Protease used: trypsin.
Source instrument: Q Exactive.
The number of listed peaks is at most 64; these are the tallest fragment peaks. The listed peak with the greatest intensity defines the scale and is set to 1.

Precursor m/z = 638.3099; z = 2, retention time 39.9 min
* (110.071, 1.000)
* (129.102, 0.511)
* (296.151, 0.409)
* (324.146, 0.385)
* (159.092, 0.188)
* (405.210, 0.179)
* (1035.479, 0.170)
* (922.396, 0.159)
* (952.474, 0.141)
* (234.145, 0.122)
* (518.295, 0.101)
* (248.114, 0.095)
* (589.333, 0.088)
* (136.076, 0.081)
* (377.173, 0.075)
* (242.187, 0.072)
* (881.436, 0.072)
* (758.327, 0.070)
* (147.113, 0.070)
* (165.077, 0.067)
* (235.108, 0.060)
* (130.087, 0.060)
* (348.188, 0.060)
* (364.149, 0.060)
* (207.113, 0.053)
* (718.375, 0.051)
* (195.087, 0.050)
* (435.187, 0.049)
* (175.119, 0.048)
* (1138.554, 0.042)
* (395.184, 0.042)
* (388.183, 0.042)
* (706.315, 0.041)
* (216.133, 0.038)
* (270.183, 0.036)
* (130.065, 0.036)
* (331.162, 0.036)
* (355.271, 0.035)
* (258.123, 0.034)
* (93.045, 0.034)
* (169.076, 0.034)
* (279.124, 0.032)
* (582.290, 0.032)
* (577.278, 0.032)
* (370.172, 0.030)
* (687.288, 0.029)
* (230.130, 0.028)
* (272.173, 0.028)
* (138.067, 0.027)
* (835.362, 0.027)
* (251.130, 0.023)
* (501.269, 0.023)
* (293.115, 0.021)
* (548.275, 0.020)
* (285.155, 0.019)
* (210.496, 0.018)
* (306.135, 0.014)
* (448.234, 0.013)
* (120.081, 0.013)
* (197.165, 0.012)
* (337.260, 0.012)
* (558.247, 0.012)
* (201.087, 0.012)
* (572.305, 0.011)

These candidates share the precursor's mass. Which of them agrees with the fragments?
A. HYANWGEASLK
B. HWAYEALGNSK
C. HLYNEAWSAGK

(B)
How many b and y ions does each candidate match? 2 for A, 15 for B and 3 for C.

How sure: 99%
Ion assignments: 110.071 = H immonium, 129.102 = y1-H2O, 130.087 = y1-NH3, 136.076 = Y immonium, 147.113 = y1, 159.092 = W immonium, 201.087 = int. EA, 207.113 = int. AY-CO, 216.133 = y2-H2O, 230.130 = int. WA-CO, 234.145 = y2, 235.108 = int. AY, 258.123 = int. WA, 285.155 = int. LGN, 293.115 = int. YE, 296.151 = a2, 306.135 = b2-H2O, 324.146 = b2, 331.162 = y3-NH3, 348.188 = y3, 364.149 = int. AYE, 377.173 = b3-H2O, 388.183 = y4-NH3, 395.184 = b3, 405.210 = y4, 435.187 = int. AYEA, 501.269 = y5-NH3, 518.295 = y5, 558.247 = b4, 572.305 = y6-NH3, 589.333 = y6, 687.288 = b5, 718.375 = y7, 758.327 = b6, 881.436 = y8, 952.474 = y9, 1138.554 = y10